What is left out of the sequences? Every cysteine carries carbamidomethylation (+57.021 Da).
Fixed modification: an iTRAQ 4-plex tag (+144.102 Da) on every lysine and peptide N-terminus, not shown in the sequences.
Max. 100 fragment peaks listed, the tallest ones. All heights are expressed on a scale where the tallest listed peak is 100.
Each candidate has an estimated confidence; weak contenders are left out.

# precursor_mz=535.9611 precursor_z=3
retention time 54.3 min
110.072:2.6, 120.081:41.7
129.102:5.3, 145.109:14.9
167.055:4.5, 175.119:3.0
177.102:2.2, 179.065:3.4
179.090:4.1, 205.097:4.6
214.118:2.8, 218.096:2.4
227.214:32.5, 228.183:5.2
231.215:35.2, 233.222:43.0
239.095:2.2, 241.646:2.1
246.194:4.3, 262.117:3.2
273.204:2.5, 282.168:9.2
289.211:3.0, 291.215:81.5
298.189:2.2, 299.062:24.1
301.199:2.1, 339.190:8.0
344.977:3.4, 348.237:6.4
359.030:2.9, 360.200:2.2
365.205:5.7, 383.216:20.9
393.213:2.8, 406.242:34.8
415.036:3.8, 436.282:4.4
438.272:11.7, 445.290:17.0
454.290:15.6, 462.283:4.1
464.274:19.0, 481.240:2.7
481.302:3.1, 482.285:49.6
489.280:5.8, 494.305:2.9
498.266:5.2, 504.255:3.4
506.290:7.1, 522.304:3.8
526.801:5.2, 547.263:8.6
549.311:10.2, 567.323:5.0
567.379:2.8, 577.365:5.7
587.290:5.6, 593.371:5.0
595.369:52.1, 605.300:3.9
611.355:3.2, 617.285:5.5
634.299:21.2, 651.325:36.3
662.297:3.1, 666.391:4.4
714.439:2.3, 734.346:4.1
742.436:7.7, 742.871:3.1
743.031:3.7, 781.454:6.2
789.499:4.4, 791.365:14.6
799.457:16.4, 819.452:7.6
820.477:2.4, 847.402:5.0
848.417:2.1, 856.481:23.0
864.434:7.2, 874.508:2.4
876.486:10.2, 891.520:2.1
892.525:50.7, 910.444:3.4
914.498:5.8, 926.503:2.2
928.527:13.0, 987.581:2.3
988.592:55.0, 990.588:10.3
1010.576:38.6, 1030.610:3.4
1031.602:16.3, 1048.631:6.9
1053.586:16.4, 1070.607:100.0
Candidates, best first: {"HTVLFGGVNMDK": "99%"}
Elemental formula: C66[13C]6H116N18[15N]2O19S
Calculated mass: 1604.8588 Da
Precursor mass error: +1.6 ppm
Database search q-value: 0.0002
Stretches of unproven order: N9-M10
Annotated peaks: 291.215 is y1, 406.242 is y2, 651.325 is y4, 864.434 is y7, 282.168 is b1, 383.216 is b2, 482.285 is b3, 241.646 is b3^2+, 595.369 is b4, 298.189 is b4^2+, 742.436 is b5, 799.457 is b6, 856.481 is b7, 273.204 is y1-H2O, 634.299 is y4-NH3, 365.205 is b2-H2O, 464.274 is b3-H2O, 781.454 is b6-H2O, 454.290 is a3, 714.439 is a5, 214.118 is int GGV, 262.117 is int FGG, 110.072 is Imm-H, 120.081 is Imm-F, 145.109 is cleaved tag

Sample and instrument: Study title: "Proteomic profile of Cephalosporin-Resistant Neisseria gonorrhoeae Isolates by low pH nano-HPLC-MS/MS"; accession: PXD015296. Material from Neisseria gonorrhoeae was analysed. Experimental condition: material: cells; medium: GC agar; time: 20 h growth; extract: whole-cell lysate, tryptic peptides; itraq channels: reference strain ATCC 49226 (114) and three cephalosporin-resistant clinical isolates (115, 116, 117). Protease used: trypsin. For these measurements the instrument was Q Exactive.